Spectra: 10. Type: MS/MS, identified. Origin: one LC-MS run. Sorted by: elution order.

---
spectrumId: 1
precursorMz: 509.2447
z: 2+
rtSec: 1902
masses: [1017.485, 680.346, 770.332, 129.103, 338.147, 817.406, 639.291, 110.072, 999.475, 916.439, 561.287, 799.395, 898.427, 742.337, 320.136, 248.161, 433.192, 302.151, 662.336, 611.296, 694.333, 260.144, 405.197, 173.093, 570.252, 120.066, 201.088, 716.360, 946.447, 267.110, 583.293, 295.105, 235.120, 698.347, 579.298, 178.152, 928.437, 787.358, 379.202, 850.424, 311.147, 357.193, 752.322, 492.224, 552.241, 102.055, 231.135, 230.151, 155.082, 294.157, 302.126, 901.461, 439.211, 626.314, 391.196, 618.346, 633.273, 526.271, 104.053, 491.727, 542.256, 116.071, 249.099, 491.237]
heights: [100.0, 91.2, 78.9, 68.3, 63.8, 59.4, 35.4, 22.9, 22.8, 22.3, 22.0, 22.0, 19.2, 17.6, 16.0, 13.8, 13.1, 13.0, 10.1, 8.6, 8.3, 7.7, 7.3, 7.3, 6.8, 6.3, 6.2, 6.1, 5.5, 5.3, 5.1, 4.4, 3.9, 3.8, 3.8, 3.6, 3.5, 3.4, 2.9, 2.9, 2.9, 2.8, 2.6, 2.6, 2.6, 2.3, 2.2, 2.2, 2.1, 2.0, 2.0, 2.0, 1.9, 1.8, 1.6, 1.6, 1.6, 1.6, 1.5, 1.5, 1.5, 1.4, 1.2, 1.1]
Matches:
- AEHPGFMKT (near certain, 99%)
Source protein: CCR4-NOT transcription complex subunit 10 (CNOT10, Q9H9A5); Position in protein: 279-287; Taxon: Homo sapiens; Residues the ladder does not order: none
Peak annotations: 120.066 y1+ +T; 248.161 y2+ +K; 379.202 y3+ +M; 526.271 y4+ +F; 583.293 y5+ +G; 680.346 y6+ +P; 817.406 y7+ +H; 946.447 y8+ +E; 201.088 b2+ +AE; 338.147 b3+ +H; 492.224 b5+ +PG; 639.291 b6+ +F; 770.332 b7+ +M; 898.427 b8+ +K; 102.055 y1-H2O+; 230.151 y2-H2O+; 231.135 y2-NH3+; 662.336 y6-H2O+; 799.395 y7-H2O+; 928.437 y8-H2O+; 320.136 b3-H2O+; 311.147 b6-H2O++; 752.322 b7-H2O+; 173.093 a2+; 611.296 a6+; 742.337 a7+; 1017.485 precursor+; 155.082 int(PG); 235.120 int(HP); 249.099 int(EH-H2O); 260.144 int(MK); 267.110 int(EH); 302.151 int(PGF); 433.192 int(PGFM); 439.211 int(HPGF); 561.287 int(PGFMK); 104.053 Imm-M; 110.072 Imm-H

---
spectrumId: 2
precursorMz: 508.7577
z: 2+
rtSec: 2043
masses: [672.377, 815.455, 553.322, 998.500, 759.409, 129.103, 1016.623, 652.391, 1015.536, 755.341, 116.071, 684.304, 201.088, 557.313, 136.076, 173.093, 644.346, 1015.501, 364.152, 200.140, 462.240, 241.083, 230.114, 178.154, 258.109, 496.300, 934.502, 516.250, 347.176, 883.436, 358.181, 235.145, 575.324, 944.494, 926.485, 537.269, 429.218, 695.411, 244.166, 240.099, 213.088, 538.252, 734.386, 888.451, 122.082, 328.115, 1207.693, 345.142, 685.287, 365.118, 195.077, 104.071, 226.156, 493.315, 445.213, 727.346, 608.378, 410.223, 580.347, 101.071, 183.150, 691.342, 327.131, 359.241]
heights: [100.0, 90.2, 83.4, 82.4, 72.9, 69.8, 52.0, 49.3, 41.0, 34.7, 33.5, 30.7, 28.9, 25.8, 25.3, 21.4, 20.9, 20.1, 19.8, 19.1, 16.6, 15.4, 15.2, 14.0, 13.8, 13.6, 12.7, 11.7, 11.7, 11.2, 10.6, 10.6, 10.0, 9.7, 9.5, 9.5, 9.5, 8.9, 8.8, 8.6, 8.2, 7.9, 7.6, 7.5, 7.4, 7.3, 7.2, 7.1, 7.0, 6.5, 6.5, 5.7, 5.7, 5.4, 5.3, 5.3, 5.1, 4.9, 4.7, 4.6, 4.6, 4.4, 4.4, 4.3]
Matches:
- QESPIM(ox)AKP (near certain, 99%)
Source protein: ADP-ribosylation factor GTPase-activating protein 3 (ARFGAP3, Q9NP61); Position in protein: 329-337; Taxon: Homo sapiens; Residues the ladder does not order: M6-A7
Peak annotations: 116.071 y1+ +P; 244.166 y2+ +K; 462.240 y4+ +M(ox)A; 575.324 y5+ +I; 672.377 y6+ +P; 759.409 y7+ +S; 888.451 y8+ +E; 258.109 b2+ +QE; 345.142 b3+ +S; 226.156 y2-H2O+; 445.213 y4-NH3+; 608.378 y6-CH4SO+; 695.411 y7-CH4SO+; 240.099 b2-H2O+; 241.083 b2-NH3+; 327.131 b3-H2O+; 328.115 b3-NH3+; 537.269 b5-H2O+; 538.252 b5-NH3+; 684.304 b6-H2O+; 685.287 b6-NH3+; 755.341 b7-H2O+; 883.436 b8-H2O+; 101.071 a1+; 230.114 a2+; 347.176 int(M(ox)AK); 358.181 int(PIM(ox)); 429.218 int(PIM(ox)A); 557.313 int(PIM(ox)AK)

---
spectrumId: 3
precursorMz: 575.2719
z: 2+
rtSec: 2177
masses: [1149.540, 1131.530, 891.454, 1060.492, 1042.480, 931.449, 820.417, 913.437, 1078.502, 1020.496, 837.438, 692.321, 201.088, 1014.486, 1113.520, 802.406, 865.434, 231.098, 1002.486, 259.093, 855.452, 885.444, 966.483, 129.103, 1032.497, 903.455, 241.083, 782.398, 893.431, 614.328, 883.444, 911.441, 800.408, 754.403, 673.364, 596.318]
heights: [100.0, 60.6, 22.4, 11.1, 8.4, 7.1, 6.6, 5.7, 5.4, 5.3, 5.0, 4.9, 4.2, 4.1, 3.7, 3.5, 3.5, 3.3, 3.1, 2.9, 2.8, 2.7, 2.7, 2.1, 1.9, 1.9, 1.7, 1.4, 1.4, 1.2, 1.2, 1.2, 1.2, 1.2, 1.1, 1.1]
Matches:
- EEAKRWMEA (near certain, 99%)
Residues the ladder does not order: none
Peak annotations: 692.321 y5+; 820.417 y6+ +K; 891.454 y7+ +A; 1020.496 y8+ +E; 259.093 b2+ +EE; 614.328 b5+ +AKR; 800.408 b6+ +W; 931.449 b7+ +M; 1060.492 b8+ +E; 201.088 y2-H2O+; 802.406 y6-H2O+; 1002.486 y8-H2O+; 241.083 b2-H2O+; 596.318 b5-H2O+; 782.398 b6-H2O+; 913.437 b7-H2O+; 1042.480 b8-H2O+; 231.098 a2+; 903.455 a7+; 1032.497 a8+; 1149.540 precursor+

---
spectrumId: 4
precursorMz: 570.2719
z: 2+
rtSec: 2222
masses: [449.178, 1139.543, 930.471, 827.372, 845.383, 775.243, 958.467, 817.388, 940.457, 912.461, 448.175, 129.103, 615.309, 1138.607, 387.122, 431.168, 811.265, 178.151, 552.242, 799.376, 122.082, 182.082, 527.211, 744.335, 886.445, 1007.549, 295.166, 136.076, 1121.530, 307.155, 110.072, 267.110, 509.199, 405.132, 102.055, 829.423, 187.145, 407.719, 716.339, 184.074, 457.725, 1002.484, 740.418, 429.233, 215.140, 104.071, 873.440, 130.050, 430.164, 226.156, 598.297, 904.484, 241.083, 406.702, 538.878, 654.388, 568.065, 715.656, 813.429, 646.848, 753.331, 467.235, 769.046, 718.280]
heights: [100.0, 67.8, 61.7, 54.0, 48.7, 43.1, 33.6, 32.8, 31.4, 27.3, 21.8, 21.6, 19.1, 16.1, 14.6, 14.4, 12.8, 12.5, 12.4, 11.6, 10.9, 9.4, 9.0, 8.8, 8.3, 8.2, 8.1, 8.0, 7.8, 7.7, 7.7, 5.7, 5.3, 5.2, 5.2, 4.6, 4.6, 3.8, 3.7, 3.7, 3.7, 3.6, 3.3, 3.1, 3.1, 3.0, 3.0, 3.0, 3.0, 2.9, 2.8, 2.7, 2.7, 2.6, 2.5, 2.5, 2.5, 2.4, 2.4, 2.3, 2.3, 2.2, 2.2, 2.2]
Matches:
- HEKEGYTIY (near certain, 99%)
Source protein: Clustered mitochondria protein homolog (CLUH, O75153); Position in protein: 1168-1176; Taxon: Homo sapiens; Residues the ladder does not order: K3-Y6
Peak annotations: 182.082 y1+ +Y; 295.166 y2+ +I; 873.440 y7+; 1002.484 y8+ +E; 267.110 b2+ +HE; 744.335 b6+; 845.383 b7+ +T; 958.467 b8+ +I; 827.372 b7-H2O+; 940.457 b8-H2O+; 716.339 a6+; 817.388 a7+; 930.471 a8+; 1139.543 precursor+; 102.055 Imm-E; 110.072 Imm-H; 136.076 Imm-Y

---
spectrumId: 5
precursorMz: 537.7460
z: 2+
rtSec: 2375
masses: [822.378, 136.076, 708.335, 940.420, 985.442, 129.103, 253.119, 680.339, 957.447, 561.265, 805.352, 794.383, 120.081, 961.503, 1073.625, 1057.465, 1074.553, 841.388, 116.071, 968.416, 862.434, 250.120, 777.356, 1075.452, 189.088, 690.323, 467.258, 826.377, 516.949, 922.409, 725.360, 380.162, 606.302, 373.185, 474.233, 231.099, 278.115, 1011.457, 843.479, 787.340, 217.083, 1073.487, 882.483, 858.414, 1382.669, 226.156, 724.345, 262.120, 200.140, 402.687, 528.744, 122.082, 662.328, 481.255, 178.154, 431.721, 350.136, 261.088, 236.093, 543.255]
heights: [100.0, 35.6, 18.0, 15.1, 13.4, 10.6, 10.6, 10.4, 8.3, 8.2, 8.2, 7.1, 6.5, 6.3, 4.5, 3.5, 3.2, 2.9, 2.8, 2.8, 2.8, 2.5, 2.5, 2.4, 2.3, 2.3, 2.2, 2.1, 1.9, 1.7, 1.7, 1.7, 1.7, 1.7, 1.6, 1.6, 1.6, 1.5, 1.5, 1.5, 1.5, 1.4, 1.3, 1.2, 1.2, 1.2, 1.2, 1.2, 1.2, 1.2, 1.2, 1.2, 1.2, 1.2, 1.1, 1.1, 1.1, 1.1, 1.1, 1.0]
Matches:
- SERTSFNYA (near certain, 99%)
Source protein: NAD(P)H dehydrogenase [quinone] 1 (NQO1, P15559); Position in protein: 13-21; Taxon: Homo sapiens; Residues the ladder does not order: S1-E2
Peak annotations: 253.119 y2+ +YA; 858.414 y7+; 217.083 b2+ +SE; 373.185 b3+ +R; 474.233 b4+ +T; 561.265 b5+ +S; 708.335 b6+ +F; 822.378 b7+ +N; 985.442 b8+ +Y; 350.136 y3-NH3+; 841.388 y7-NH3+; 543.255 b5-H2O+; 690.323 b6-H2O+; 805.352 b7-NH3+; 402.687 b7-H2O++; 968.416 b8-NH3+; 189.088 a2+; 680.339 a6+; 794.383 a7+; 957.447 a8+; 528.744 precursor-H2O++; 250.120 int(NY-CO); 262.120 int(FN); 278.115 int(NY); 120.081 Imm-F; 136.076 Imm-Y

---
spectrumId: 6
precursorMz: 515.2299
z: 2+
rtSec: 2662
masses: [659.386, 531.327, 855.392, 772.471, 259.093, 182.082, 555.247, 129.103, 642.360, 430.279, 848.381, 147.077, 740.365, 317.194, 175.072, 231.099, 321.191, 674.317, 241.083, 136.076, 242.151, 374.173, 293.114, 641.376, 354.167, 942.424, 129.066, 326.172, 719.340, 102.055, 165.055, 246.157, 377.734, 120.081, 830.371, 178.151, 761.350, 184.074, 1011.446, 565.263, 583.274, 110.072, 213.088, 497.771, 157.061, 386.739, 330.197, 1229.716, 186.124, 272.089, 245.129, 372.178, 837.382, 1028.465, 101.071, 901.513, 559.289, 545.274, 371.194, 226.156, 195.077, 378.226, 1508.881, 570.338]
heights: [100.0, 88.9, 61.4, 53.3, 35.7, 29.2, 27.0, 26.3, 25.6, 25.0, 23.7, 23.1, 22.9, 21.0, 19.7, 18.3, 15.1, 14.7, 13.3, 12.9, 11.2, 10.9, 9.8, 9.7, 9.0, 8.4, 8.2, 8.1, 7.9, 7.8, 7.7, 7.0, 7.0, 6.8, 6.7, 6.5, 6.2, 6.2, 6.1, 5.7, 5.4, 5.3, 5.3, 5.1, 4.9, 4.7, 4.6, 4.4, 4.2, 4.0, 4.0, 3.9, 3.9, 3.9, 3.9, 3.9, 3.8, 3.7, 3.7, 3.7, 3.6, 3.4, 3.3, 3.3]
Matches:
- SSDGKPFEY (near certain, 99%)
Source protein: E3 ISG15--protein ligase HERC5 (HERC5, Q9UII4); Position in protein: 113-121; Taxon: Homo sapiens; Residues the ladder does not order: G4-K5, P6-F7
Peak annotations: 182.082 y1+ +Y; 555.247 y4+ +PFE; 740.365 y6+ +GK; 855.392 y7+ +D; 942.424 y8+ +S; 175.072 b2+ +SS; 719.340 b7+; 848.381 b8+ +E; 293.114 y2-H2O+; 837.382 y7-H2O+; 157.061 b2-H2O+; 272.089 b3-H2O+; 830.371 b8-H2O+; 147.077 a2+; 374.173 int(PFE); 102.055 Imm-E; 120.081 Imm-F; 136.076 Imm-Y

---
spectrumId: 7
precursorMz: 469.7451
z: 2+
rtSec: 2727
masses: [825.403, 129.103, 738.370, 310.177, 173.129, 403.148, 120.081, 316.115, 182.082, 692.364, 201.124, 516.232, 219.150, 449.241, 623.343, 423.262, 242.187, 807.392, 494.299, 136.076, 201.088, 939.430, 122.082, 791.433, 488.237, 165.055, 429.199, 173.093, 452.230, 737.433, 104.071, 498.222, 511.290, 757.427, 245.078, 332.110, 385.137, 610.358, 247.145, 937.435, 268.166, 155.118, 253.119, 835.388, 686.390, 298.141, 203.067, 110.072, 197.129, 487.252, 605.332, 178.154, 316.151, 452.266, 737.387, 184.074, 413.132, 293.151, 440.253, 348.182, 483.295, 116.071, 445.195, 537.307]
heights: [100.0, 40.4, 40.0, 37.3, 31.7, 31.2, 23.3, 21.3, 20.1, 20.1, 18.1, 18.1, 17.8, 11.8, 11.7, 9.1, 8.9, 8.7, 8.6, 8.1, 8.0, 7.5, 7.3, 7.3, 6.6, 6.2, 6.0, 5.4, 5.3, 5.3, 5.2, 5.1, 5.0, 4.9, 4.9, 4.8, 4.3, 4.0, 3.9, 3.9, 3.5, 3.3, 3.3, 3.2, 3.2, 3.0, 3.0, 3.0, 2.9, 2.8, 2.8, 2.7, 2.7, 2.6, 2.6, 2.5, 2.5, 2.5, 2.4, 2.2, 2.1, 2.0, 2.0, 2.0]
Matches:
- LSDEAIKY (near certain, 99%)
Source protein: Transport and Golgi organization protein 1 homolog (MIA3, Q5JRA6); Position in protein: 1258-1265; Taxon: Homo sapiens; Residues the ladder does not order: none
Peak annotations: 182.082 y1+ +Y; 310.177 y2+ +K; 423.262 y3+ +I; 494.299 y4+ +A; 623.343 y5+ +E; 738.370 y6+ +D; 825.403 y7+ +S; 201.124 b2+ +LS; 316.151 b3+ +D; 445.195 b4+ +E; 516.232 b5+ +A; 293.151 y2-NH3+; 605.332 y5-H2O+; 807.392 y7-H2O+; 298.141 b3-H2O+; 498.222 b5-H2O+; 173.129 a2+; 488.237 a5+; 173.093 int(EA-CO); 201.088 int(EA); 203.067 int(SD); 242.187 int(IK); 245.078 int(DE); 316.115 int(DEA); 332.110 int(SDE); 403.148 int(SDEA); 429.199 int(DEAI); 136.076 Imm-Y

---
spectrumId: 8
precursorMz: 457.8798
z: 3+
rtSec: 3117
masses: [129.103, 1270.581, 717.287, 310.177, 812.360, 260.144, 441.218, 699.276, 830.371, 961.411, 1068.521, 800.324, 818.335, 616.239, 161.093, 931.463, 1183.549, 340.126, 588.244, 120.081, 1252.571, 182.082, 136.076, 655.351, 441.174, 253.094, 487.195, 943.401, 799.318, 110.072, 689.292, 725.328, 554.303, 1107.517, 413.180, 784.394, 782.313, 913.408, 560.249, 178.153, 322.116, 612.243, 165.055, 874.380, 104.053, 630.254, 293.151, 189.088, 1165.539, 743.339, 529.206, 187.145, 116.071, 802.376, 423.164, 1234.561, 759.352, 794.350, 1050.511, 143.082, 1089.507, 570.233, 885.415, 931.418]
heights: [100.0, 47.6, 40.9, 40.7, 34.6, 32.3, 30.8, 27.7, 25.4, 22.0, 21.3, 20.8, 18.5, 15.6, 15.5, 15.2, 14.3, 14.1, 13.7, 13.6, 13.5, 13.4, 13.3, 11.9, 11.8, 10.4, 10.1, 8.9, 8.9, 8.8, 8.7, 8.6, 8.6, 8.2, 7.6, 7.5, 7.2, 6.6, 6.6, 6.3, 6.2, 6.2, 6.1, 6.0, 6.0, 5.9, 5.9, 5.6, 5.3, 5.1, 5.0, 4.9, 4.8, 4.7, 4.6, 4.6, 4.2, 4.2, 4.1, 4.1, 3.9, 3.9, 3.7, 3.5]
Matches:
- TSDHFETIMKY (near certain, 99%)
Source protein: Bifunctional glutamate/proline--tRNA ligase (EPRS1, P07814); Position in protein: 269-279; Taxon: Homo sapiens; Residues the ladder does not order: none
Peak annotations: 182.082 y1+ +Y; 310.177 y2+ +K; 441.218 y3+ +M; 554.303 y4+ +I; 655.351 y5+ +T; 784.394 y6+ +E; 931.463 y7+ +F; 1068.521 y8+ +H; 1183.549 y9+ +D; 1270.581 y10+ +S; 189.088 b2+ +TS; 441.174 b4+ +DH; 588.244 b5+ +F; 717.287 b6+ +E; 818.335 b7+ +T; 931.418 b8+ +I; 293.151 y2-NH3+; 1050.511 y8-H2O+; 1165.539 y9-H2O+; 1252.571 y10-H2O+; 423.164 b4-H2O+; 570.233 b5-H2O+; 699.276 b6-H2O+; 800.324 b7-H2O+; 913.408 b8-H2O+; 161.093 a2+; 413.180 a4+; 560.249 a5+; 689.292 a6+; 253.094 int(DH); 260.144 int(MK); 322.116 int(SDH-H2O); 340.126 int(SDH); 487.195 int(SDHF); 529.206 int(DHFE); 104.053 Imm-M; 110.072 Imm-H; 120.081 Imm-F; 136.076 Imm-Y

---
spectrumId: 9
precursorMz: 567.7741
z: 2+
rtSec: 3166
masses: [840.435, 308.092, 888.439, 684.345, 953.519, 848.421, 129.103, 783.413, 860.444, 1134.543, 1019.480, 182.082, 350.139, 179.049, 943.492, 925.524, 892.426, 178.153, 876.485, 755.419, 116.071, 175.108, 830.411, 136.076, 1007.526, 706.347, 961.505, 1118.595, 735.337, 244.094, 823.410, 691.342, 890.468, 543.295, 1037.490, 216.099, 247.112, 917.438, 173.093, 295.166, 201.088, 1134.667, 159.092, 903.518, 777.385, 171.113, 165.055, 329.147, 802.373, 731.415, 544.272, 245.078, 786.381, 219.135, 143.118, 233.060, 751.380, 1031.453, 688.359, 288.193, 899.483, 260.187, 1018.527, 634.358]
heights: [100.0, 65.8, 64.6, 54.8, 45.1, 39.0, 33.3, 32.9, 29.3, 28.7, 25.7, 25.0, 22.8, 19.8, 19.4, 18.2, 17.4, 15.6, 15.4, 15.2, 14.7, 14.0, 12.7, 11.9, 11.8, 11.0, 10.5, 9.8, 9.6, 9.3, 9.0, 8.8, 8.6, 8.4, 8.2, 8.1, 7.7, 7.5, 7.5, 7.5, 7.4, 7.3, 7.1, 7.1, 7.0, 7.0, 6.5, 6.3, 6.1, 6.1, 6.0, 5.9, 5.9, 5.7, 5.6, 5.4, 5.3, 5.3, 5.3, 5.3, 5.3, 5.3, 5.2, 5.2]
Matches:
- AEQFKFHMP (very likely, 90%)
Source protein: Spindle and kinetochore-associated protein 2 (SKA2, Q8WVK7); Position in protein: 111-119; Taxon: Homo sapiens; Residues the ladder does not order: A1-E2, F4-F6
Peak annotations: 116.071 y1+ +P; 247.112 y2+ +M; 201.088 b2+ +AE; 329.147 b3+ +Q; 751.380 b6+ +FKF; 888.439 b7+ +H; 1019.480 b8+ +M; 917.438 y7-NH3+; 173.093 a2+; 860.444 a7+; 1134.543 precursor+
Probably mixed in: NEWDKIPSM(ox) [z=2] - 244.094 b2+; 350.139 y3+; 706.347 y6+; 786.381 b6+; 892.426 y7+

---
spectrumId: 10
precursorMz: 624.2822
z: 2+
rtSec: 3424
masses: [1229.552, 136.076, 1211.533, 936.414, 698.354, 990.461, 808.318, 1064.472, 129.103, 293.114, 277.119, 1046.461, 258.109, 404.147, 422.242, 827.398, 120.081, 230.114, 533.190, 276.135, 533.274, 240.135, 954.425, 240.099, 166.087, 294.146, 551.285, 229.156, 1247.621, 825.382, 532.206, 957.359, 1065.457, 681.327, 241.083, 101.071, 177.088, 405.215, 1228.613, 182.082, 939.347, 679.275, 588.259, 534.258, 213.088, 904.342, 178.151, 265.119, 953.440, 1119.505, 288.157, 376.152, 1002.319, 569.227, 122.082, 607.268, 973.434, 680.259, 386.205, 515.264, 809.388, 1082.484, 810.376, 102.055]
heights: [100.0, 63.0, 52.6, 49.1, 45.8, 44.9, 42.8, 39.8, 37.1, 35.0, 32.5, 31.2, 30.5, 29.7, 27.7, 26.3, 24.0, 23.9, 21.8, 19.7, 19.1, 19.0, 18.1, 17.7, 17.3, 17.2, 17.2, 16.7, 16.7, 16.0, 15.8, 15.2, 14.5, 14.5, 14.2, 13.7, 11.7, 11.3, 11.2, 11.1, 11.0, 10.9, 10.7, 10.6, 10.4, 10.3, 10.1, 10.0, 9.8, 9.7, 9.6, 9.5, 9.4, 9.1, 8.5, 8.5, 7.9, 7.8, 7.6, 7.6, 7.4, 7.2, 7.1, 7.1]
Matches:
- QEYEFEKQF (near certain, 99%)
Source protein: Very long chain fatty acid elongase 6 (ELOVL6, Q9H5J4); Position in protein: 9-17; Taxon: Homo sapiens; Residues the ladder does not order: none
Peak annotations: 166.087 y1+ +F; 294.146 y2+ +Q; 422.242 y3+ +K; 551.285 y4+ +E; 698.354 y5+ +F; 827.398 y6+ +E; 990.461 y7+ +Y; 1119.505 y8+ +E; 258.109 b2+ +QE; 954.425 b7+; 1082.484 b8+ +Q; 276.135 y2-H2O+; 277.119 y2-NH3+; 405.215 y3-NH3+; 533.274 y4-H2O+; 534.258 y4-NH3+; 681.327 y5-NH3+; 809.388 y6-H2O+; 810.376 y6-NH3+; 973.434 y7-NH3+; 240.099 b2-H2O+; 241.083 b2-NH3+; 404.147 b3-NH3+; 532.206 b4-H2O+; 533.190 b4-NH3+; 679.275 b5-H2O+; 680.259 b5-NH3+; 808.318 b6-H2O+; 936.414 b7-H2O+; 1064.472 b8-H2O+; 1065.457 b8-NH3+; 101.071 a1+; 230.114 a2+; 265.119 int(EY-CO); 293.114 int(EY); 386.205 int(EKQ); 569.227 int(EYEF); 102.055 Imm-E; 120.081 Imm-F; 136.076 Imm-Y

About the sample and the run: The specimen is from Homo sapiens. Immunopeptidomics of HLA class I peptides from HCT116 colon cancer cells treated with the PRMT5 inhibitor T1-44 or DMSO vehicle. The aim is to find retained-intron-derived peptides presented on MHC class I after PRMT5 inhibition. Experimental condition: strain: HCT116; material: colon cancer cells. Undigested sample; no protease applied. Measured on Orbitrap Fusion Lumos.